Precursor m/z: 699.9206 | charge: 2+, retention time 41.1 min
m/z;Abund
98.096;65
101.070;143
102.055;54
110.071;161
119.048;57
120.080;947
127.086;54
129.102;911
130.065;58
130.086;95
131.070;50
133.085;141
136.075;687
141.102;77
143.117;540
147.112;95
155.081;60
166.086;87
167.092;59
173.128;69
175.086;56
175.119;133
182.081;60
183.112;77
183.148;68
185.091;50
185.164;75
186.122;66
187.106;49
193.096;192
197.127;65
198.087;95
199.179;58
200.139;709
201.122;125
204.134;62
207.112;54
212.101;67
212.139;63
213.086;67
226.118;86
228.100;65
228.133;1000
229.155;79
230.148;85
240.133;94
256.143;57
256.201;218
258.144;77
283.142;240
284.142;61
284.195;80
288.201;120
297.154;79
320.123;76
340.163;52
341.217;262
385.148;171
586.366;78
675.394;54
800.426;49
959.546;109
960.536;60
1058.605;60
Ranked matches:
1) [Carbamidomethyl]-VAIVGAGVSGLASIK	tentative, 40%
2) another sequence or form	tentative, 60%
Labelled peaks: a(1)+ 129.102 | y(1)-NH3+ 130.086 | y(1)+ 147.112 | a(2)+ 200.139 | b(2)+ 228.133 | int SGL-H2O 240.133 | int SGL 258.144 | int AIV 284.195 | b(3)+ 341.217 | y(7)+ 675.394 | y(11)+ 959.546 | y(12)+ 1058.605

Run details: Experimental condition: genotype: wild type. Enzymatic digestion was performed using trypsin. Peptide fragmentation: HCD.